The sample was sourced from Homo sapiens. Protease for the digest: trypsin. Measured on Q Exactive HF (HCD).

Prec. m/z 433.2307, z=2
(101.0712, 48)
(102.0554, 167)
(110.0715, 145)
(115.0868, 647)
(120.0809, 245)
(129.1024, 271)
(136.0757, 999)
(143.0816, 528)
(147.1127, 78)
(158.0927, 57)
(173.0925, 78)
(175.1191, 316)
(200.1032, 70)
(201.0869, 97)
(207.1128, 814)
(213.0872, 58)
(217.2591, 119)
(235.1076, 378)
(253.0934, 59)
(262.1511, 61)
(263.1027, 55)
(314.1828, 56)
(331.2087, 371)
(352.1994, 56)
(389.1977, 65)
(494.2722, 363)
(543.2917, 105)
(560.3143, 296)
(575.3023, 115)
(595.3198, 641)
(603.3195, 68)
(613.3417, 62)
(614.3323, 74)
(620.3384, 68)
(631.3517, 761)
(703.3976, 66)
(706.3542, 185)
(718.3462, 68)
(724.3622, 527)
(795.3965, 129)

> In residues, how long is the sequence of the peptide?
Number of residues: 8.

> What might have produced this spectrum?
AYAQGISR
How sure: confident
Could also be: none found

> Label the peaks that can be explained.
101.0712 (imm(Q)) | 136.0757 (imm(Y)) | 158.0927 (y_1-17) | 175.1191 (y_1) | 200.1032 (internal-AQ) | 207.1128 (a_2) | 235.1076 (b_2) | 262.1511 (y_2) | 389.1977 (y_7-17^2) | 543.2917 (y_5-17) | 560.3143 (y_5) | 613.3417 (y_6-18) | 631.3517 (y_6)
Likely also present: AAETYGVR, charge 2, m/z 433.72; its peaks: 143.0816 (b_2) | 331.2087 (y_3) | 494.2722 (y_4) | 595.3198 (y_5) | 724.3622 (y_6) | 795.3965 (y_7)